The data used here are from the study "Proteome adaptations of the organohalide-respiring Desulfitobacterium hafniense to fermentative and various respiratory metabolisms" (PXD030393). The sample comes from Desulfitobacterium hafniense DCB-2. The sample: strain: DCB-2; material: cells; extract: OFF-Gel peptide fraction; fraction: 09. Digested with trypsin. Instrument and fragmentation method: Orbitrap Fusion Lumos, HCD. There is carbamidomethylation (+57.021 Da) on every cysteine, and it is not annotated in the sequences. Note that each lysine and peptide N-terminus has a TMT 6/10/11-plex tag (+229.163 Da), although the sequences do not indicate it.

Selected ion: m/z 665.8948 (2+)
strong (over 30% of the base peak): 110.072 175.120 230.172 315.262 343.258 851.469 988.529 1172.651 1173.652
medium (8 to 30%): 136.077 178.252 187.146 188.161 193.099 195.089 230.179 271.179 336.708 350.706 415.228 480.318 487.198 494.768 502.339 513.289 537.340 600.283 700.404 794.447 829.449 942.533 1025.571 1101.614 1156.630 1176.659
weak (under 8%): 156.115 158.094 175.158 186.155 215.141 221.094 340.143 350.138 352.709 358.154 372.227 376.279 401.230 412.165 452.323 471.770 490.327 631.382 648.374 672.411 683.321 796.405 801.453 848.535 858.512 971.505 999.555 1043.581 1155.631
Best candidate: IHGYELTLR, almost certain, 99%
Chemical formula: C58[13C]4H100N15[15N]O16; Precursor mass error: +10.7 ppm; Matched intensity: 70%; Bonds covered: 8 of 8; Order not fixed by the main ion series: none
Ion assignments: 110.07 is Imm-H; 136.08 is Imm-Y; 158.09 is y1-17; 175.12 is y1; 187.15 is internal LT-28; 193.10 is internal GY-28; 195.09 is internal HG; 215.14 is internal LT; 221.09 is internal GY; 230.17 is cleaved tag; 271.18 is y2-17; 315.26 is a1; 343.26 is b1; 350.14 is internal GYE; 350.71 is b4^2; 358.15 is internal HGY; 372.23 is y3-17; 415.23 is b5^2; 452.32 is a2; 471.77 is b6^2; 480.32 is b2; 487.20 is internal HGYE; 494.77 is y8^2; 502.34 is y4; 513.29 is b7-18^2; 537.34 is b3; 631.38 is y5; 672.41 is a4; 700.40 is b4; 794.45 is y6; 801.45 is a5; 829.45 is b5; 851.47 is y7; 942.53 is b6; 971.51 is y8-17; 988.53 is y8; 1025.57 is b7-18; 1043.58 is b7